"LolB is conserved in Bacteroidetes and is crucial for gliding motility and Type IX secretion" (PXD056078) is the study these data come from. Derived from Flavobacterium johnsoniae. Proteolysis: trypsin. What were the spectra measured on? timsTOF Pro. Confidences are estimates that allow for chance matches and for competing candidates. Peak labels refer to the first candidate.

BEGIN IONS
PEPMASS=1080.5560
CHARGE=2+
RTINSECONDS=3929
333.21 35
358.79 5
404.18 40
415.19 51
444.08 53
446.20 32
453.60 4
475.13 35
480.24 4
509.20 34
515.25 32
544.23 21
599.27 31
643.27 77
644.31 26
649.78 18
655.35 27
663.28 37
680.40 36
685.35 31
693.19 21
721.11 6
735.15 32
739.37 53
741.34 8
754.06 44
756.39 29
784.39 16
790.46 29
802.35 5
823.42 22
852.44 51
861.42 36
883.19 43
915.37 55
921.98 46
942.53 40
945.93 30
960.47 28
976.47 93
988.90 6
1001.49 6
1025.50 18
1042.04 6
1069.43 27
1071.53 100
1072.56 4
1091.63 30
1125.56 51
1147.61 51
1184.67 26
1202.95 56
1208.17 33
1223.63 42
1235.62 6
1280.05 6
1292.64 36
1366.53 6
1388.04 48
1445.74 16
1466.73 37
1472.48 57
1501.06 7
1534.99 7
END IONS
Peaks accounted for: 1071.53 (y_9-H2O); 976.47 (y_8); 739.37 (b_7-NH3); 415.19 (b_4); 852.44 (b_8-NH3); 861.42 (y_7-H2O); 756.39 (b_7); 544.23 (b_5)
Ranking:
1. TANQEVLLAMLPVLDDFDR (uncertain, 60%)
2. another sequence or form (uncertain, 40%)